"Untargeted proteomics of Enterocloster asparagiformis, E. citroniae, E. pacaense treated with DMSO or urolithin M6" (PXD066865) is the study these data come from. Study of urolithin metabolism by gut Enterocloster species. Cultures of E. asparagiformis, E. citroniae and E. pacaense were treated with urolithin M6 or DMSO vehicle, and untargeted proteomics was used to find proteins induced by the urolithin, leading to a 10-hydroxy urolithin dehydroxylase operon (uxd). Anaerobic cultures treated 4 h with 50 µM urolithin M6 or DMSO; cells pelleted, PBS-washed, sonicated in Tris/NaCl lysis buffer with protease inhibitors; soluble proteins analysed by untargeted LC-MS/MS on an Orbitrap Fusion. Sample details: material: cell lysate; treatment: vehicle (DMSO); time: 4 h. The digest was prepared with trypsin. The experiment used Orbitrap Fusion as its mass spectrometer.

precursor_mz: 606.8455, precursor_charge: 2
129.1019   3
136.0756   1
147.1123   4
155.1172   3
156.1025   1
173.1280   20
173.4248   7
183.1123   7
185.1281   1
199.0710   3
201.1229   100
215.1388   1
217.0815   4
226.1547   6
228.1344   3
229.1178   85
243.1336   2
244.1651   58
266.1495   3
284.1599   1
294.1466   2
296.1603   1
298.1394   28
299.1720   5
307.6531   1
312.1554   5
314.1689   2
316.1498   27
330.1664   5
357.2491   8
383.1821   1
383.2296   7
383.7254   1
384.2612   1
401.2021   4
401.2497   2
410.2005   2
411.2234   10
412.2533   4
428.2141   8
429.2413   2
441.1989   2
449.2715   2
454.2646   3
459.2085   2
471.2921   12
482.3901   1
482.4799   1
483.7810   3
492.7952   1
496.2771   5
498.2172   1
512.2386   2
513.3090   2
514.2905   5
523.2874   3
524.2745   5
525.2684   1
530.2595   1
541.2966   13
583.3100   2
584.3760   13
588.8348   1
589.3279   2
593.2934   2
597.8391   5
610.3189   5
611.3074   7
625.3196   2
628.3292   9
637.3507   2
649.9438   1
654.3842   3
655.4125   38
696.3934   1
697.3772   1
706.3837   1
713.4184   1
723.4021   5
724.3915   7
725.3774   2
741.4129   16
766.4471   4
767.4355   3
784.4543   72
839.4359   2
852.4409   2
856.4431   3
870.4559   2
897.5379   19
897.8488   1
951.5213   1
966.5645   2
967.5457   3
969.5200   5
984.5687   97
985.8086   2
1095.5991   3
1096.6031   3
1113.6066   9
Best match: VESIEALNIPK [confident, 99%]
Molecular formula: C54H93N13O18
Calculated mass: 1211.6762 Da
Mass error: +0.2 ppm
Intensity explained: 80%
Backbone bonds with an ion: 10 of 10
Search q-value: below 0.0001
Protein: Phosphotransferase (ABID13_002155, A0A3E2V3K6)
Position in protein: 44-54
Organism: Enterocloster citroniae
Peaks accounted for: 147.1123 -> y1 +K, 244.1651 -> y2 +P, 357.2491 -> y3 +I, 471.2921 -> y4 +N, 584.3760 -> y5 +L, 655.4125 -> y6 +A, 784.4543 -> y7 +E, 897.5379 -> y8 +I, 449.2715 -> y8++, 984.5687 -> y9 +S, 1113.6066 -> y10 +E, 229.1178 -> b2 +VE, 316.1498 -> b3 +S, 856.4431 -> b8, 969.5200 -> b9 +I, 129.1019 -> y1-H2O, 226.1547 -> y2-H2O, 454.2646 -> y4-NH3, 766.4471 -> y7-H2O, 767.4355 -> y7-NH3, 383.7254 -> y7-H2O++, 966.5645 -> y9-H2O, 967.5457 -> y9-NH3, 483.7810 -> y9-H2O++, 1095.5991 -> y10-H2O, 298.1394 -> b3-H2O, 411.2234 -> b4-H2O, 611.3074 -> b6-H2O, 724.3915 -> b7-H2O, 951.5213 -> b9-H2O, 201.1229 -> a2, 597.8391 -> p-H2O++, 185.1281 -> AL internal, 199.0710 -> ES-H2O internal, 215.1388 -> IE-CO internal, 217.0815 -> ES internal, 228.1344 -> LN internal, 243.1336 -> IE internal, 296.1603 -> IEA-H2O internal, 299.1720 -> ALN internal, 312.1554 -> ESI-H2O internal, 314.1689 -> IEA internal, 330.1664 -> ESI internal, 401.2021 -> SIEA internal, 412.2533 -> ALNI internal, 428.2141 -> EALN internal, 459.2085 -> ESIE internal, 1096.6031 -> y10-H2O isotope